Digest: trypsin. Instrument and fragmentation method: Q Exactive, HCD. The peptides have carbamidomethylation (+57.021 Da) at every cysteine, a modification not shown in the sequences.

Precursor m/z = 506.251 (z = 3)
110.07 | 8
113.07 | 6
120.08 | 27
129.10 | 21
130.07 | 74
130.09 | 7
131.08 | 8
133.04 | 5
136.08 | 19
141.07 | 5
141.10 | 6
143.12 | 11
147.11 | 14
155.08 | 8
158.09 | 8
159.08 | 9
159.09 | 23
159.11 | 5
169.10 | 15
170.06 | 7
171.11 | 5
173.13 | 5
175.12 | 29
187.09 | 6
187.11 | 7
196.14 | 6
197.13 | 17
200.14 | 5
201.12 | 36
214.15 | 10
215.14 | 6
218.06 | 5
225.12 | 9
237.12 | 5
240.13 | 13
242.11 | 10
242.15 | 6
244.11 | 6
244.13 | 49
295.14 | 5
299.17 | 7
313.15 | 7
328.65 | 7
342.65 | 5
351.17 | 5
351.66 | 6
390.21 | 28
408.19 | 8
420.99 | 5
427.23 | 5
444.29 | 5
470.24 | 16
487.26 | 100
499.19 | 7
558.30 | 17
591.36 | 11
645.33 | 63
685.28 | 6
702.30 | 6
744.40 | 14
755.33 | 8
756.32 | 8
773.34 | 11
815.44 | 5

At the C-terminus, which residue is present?
R = arginine.

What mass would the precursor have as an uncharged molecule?
A neutral mass of 1515.731 Da follows from (m/z − 1.00728) × 3.

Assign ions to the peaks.
175.12: y1 +R
390.21: y4 +GSA
487.26: y5 +P
244.13: y5^2
558.30: y6 +A
645.33: y7 +S
744.40: y8 +V
815.44: y9 +A
242.15: b2 +QL
299.17: b3 +G
702.30: b6 +CGW
773.34: b7 +A
158.09: y1-17
470.24: y5-17
225.12: b2-17
499.19: b5-17
685.28: b6-17
755.33: b7-18
214.15: a2
131.08: internal SA-28
141.07: internal SA-18
141.10: internal AP-28
143.12: internal LG-28
155.08: internal PG
159.08: internal SA
159.11: internal VS-28
169.10: internal AP
171.11: internal LG
187.11: internal VS
218.06: internal GC
242.11: internal PGS
244.11: internal GW
313.15: internal SAPG
133.04: C(cam) immonium
159.09: W immonium

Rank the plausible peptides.
QLGCGWAVSAPGSAR (confidence 99%)

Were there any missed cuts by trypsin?
None were missed.

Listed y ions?
y1, y4, y5, y6, y7, y8 and y9.

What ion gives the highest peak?
The annotation at m/z 487.26 is y5, which stands for the last 5 residues (PGSAR), charge 1+.

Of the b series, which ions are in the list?
b2, b3, b6 and b7.